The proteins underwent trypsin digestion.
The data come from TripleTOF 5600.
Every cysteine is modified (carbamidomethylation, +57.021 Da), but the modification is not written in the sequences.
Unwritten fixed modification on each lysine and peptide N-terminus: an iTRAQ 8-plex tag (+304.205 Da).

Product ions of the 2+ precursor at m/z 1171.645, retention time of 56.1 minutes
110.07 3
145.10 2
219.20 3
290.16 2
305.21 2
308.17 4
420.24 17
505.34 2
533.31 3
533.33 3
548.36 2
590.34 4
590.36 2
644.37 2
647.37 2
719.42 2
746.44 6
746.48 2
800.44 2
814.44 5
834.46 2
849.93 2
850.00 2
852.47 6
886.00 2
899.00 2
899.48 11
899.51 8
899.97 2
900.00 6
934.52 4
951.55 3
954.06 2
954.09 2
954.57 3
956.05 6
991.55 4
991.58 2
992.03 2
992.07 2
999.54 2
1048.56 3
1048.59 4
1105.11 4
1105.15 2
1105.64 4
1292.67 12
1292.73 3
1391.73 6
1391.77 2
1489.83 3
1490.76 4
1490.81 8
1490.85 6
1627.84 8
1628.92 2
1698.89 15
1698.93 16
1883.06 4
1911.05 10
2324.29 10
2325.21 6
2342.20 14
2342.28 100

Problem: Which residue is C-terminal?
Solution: Aspartate, D.

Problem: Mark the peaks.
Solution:
y6 644.37
y8 852.47
b1 420.24
b3 590.34
b4 647.37
b5 746.44
b7 934.52
b10 1292.67
b11 1391.73
b12 1490.81
b13 1627.84
b13^2+ 814.44
b14 1698.89
b15^2+ 899.48
b16 1911.05
b17^2+ 991.55
b18^2+ 1048.56
b19^2+ 1105.11
y8-H2O 834.46
a2 505.34
a16 1883.06
int VHA 308.17
imm H 110.07

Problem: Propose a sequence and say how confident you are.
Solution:
1. DLGGVSTTQEVVHAVIANLD - 0.99

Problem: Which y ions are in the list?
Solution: y6 and y8.